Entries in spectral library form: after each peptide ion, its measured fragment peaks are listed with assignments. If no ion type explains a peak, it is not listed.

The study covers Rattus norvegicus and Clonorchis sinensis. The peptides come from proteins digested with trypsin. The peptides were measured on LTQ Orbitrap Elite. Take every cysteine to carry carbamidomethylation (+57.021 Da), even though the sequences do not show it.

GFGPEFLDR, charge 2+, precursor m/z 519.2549
102.054	5	immonium E
112.086	3	immonium R-NH3
120.080	100	immonium F
127.086	33	internal GP-CO
155.081	27	internal GP
158.092	7	y1-NH3
175.118	50	y1
177.101	72	a2
199.107	12	internal PE-CO
201.122	7	internal LD-CO
205.096	16	b2
227.101	16	internal PE
229.117	3	internal LD
249.122	4	internal EF-CO
273.117	12	y2-NH3
277.116	5	internal EF
284.122	14	internal GPE
290.144	8	y2
374.169	5	internal PEF
386.202	6	y3-NH3
388.701	5	y6++
403.230	13	y3
550.295	42	y4
661.328	14	y5-H2O
679.337	34	y5
776.388	11	y6
833.409	26	y7
Estimated probability: 99%

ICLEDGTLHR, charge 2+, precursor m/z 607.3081
102.055	7	immonium E
110.072	100	immonium H
133.044	17	immonium C(cam)
158.093	10	y1-NH3
175.120	42	y1
246.128	50	a2
274.124	18	b2
295.152	11	y2-NH3
583.335	33	y5
698.363	13	y6
827.400	16	y7
940.482	11	y8
Estimated probability: 99%